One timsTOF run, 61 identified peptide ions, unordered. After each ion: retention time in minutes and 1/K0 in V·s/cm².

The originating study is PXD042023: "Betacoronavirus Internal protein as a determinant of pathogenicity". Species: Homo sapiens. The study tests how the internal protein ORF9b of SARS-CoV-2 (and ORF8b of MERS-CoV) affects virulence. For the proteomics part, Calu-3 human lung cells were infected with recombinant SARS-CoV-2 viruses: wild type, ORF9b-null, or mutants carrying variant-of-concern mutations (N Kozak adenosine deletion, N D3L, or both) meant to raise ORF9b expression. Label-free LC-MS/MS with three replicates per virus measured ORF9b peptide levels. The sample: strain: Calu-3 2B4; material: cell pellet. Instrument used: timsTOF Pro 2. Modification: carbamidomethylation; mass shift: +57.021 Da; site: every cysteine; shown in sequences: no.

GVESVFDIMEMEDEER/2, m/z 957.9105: 50.0 min, 1/K0 1.116
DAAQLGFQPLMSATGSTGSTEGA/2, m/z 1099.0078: 48.3 min, 1/K0 1.158
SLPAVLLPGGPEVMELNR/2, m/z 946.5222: 49.7 min, 1/K0 1.133
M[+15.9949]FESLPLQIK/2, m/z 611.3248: 40.4 min, 1/K0 0.918
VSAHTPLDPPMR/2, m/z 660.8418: 33.8 min, 1/K0 0.961
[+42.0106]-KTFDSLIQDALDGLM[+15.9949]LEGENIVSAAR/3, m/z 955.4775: 55.5 min, 1/K0 1.089
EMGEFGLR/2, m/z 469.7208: 29.4 min, 1/K0 0.816
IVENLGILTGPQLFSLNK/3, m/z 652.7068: 51.6 min, 1/K0 0.864
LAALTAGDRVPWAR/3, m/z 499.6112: 35.8 min, 1/K0 0.805
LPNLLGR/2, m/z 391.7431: 32.9 min, 1/K0 0.769
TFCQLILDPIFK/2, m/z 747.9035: 51.5 min, 1/K0 1.027
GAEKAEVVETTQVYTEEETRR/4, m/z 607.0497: 25.1 min, 1/K0 0.861
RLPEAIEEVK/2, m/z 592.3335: 24.2 min, 1/K0 0.918
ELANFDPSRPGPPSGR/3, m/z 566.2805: 26.9 min, 1/K0 0.814
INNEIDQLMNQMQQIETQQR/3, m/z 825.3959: 49.9 min, 1/K0 1.005
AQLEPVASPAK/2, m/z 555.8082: 19.9 min, 1/K0 0.849
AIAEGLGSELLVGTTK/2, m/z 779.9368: 42.2 min, 1/K0 1.125
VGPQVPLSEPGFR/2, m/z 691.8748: 37.0 min, 1/K0 0.988
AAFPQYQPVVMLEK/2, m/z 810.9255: 43.1 min, 1/K0 1.071
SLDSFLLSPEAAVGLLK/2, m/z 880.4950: 54.8 min, 1/K0 1.114
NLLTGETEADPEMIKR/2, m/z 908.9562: 32.8 min, 1/K0 1.144
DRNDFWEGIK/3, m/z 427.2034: 33.5 min, 1/K0 0.721
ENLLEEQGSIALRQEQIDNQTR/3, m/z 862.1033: 37.7 min, 1/K0 0.994
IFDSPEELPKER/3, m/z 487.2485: 27.9 min, 1/K0 0.810
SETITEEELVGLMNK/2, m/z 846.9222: 44.3 min, 1/K0 1.091
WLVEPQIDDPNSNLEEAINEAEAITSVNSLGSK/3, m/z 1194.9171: 55.9 min, 1/K0 1.151
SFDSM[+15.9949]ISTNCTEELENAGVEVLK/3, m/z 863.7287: 45.1 min, 1/K0 1.037
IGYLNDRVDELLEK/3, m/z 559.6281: 40.3 min, 1/K0 0.799
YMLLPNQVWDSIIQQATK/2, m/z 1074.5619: 55.8 min, 1/K0 1.226
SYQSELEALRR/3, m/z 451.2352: 27.7 min, 1/K0 0.775
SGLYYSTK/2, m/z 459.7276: 16.7 min, 1/K0 0.796
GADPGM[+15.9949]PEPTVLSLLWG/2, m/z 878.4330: 58.2 min, 1/K0 1.058
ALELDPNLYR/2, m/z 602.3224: 38.3 min, 1/K0 0.951
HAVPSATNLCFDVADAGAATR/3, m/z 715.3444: 36.5 min, 1/K0 0.987
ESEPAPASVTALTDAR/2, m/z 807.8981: 33.0 min, 1/K0 1.047
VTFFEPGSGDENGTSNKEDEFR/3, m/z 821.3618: 34.1 min, 1/K0 0.947
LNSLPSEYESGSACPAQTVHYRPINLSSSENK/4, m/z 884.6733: 35.4 min, 1/K0 1.071
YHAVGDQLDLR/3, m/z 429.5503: 24.2 min, 1/K0 0.736
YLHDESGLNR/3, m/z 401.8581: 14.0 min, 1/K0 0.736
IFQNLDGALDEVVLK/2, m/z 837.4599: 46.7 min, 1/K0 1.088
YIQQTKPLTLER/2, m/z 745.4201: 23.1 min, 1/K0 1.017
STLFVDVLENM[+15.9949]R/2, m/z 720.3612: 42.9 min, 1/K0 0.987
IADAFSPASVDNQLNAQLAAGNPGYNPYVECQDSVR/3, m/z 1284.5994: 47.4 min, 1/K0 1.162
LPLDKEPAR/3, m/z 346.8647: 15.6 min, 1/K0 0.702
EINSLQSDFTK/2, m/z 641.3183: 29.4 min, 1/K0 0.955
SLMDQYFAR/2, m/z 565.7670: 37.9 min, 1/K0 0.885
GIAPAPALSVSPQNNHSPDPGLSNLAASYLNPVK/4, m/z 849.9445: 47.1 min, 1/K0 1.042
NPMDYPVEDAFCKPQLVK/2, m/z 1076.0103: 40.2 min, 1/K0 1.234
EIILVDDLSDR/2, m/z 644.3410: 41.4 min, 1/K0 0.959
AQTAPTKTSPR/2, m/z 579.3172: 23.6 min, 1/K0 0.962
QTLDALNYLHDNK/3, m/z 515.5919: 33.9 min, 1/K0 0.845
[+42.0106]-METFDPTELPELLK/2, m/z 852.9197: 56.7 min, 1/K0 1.097
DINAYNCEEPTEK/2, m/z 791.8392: 22.1 min, 1/K0 1.001
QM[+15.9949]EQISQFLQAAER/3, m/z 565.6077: 40.3 min, 1/K0 0.856
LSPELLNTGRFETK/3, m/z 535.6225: 33.6 min, 1/K0 0.816
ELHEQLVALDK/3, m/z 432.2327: 27.4 min, 1/K0 0.719
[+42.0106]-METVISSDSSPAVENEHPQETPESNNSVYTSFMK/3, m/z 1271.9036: 45.7 min, 1/K0 1.188
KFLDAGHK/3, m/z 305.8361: 7.8 min, 1/K0 0.663
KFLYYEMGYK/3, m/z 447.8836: 31.9 min, 1/K0 0.731
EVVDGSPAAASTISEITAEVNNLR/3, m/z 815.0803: 51.1 min, 1/K0 1.007
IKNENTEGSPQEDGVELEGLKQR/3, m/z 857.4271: 24.3 min, 1/K0 1.048